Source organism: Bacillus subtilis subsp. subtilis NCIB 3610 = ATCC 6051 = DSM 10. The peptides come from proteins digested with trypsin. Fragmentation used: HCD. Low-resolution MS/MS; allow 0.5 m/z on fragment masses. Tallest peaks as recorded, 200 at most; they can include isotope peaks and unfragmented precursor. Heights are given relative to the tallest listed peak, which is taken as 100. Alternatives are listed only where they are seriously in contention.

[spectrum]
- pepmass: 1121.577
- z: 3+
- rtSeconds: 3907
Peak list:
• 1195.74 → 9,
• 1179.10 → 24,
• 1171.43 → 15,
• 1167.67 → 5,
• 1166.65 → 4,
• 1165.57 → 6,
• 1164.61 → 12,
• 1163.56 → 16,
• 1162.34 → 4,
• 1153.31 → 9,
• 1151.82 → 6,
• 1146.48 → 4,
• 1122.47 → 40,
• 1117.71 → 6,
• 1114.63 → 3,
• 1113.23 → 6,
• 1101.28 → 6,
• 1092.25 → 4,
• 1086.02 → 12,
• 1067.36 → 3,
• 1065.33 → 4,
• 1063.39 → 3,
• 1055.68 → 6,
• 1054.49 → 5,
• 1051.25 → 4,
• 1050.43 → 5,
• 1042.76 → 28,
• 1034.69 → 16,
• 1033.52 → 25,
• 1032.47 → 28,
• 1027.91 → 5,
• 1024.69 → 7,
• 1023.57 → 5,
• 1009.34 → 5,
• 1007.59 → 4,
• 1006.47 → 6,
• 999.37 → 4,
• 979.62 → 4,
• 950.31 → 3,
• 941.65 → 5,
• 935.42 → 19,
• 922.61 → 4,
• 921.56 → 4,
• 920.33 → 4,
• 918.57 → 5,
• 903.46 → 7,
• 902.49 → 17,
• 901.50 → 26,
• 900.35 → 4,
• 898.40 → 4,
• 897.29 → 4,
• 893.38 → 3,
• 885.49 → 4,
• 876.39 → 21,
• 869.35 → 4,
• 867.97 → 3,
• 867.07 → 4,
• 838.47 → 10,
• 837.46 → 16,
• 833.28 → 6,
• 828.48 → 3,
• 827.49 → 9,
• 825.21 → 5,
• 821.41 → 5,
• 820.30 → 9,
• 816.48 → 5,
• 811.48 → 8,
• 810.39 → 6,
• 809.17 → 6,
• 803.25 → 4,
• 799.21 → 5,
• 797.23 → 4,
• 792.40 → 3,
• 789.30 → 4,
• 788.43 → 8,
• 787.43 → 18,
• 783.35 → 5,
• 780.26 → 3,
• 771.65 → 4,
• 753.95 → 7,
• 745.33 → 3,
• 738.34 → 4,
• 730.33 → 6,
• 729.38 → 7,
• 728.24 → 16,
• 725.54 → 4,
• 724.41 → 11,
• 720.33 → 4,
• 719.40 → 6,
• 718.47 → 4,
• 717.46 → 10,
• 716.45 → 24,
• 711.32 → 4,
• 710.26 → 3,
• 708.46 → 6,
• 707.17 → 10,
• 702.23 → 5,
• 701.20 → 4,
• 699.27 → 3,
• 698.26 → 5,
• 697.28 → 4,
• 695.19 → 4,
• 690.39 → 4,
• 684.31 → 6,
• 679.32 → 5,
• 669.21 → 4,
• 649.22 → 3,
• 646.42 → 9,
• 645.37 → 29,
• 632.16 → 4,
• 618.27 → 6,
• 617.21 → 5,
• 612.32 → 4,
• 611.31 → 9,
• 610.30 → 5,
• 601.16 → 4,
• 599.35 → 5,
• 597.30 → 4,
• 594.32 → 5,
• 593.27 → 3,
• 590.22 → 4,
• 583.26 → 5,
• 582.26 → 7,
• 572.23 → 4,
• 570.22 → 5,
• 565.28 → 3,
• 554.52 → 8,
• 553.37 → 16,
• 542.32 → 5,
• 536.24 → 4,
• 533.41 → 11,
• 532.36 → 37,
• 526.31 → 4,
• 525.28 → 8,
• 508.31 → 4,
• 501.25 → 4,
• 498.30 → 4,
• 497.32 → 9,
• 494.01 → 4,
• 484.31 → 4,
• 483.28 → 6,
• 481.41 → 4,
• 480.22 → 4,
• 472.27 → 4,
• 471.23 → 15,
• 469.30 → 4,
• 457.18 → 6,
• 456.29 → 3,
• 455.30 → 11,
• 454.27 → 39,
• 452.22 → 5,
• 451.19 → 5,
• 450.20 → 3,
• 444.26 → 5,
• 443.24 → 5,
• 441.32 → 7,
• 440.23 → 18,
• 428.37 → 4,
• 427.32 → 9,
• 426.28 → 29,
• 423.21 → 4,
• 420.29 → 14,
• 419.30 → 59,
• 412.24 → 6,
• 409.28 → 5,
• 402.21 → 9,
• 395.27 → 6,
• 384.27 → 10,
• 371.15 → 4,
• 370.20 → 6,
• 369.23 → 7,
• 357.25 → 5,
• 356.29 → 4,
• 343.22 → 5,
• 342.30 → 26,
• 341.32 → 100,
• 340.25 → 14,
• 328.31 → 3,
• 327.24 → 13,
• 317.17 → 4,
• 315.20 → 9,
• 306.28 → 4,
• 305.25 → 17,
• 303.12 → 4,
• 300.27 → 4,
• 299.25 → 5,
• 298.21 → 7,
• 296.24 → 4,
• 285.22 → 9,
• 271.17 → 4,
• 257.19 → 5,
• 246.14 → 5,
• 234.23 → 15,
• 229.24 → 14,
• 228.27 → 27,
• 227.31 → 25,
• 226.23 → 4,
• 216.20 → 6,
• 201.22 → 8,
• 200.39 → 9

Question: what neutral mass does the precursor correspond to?
3361.709 Da, i.e. (m/z − 1.00728) × 3.

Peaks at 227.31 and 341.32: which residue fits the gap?
Gap of 114.01 observed, consistent with residue mass 114.04 for asparagine (N).

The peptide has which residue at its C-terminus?
Residue: lysine (K).

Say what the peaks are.
- 234.23: y2 +SK
- 305.25: y3 +A
- 419.30: y4 +N
- 532.36: y5 +I
- 645.37: y6 +L
- 716.45: y7 +A
- 787.43: y8 +A
- 901.50: y9 +N
- 1032.47: y10 +M
- 1163.56: y11 +M
- 227.31: b2 +II
- 341.32: b3 +N
- 454.27: b4 +I
- 553.37: b5 +V
- 724.41: b7 +GN
- 837.46: b8 +L
- 1023.57: b9 +W
- 402.21: y4-17
- 426.28: a4
- 420.29: y4 isotope
- 455.30: b4 isotope
- 533.41: y5 isotope
- 554.52: b5 isotope
- 646.42: y6 isotope
- 717.46: y7 isotope
- 725.54: b7 isotope
- 788.43: y8 isotope
- 838.47: b8 isotope
- 902.49: y9 isotope
- 1164.61: y11 isotope

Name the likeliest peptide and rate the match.
IINIVGNLWKEPGANMFTNSMMNAALINASK
Confidence: near certain

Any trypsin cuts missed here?
Uncut after K10; total 1.

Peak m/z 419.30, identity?
That's y4 at m/z 419.30, in other words the last 4 residues (NASK), charge 1+.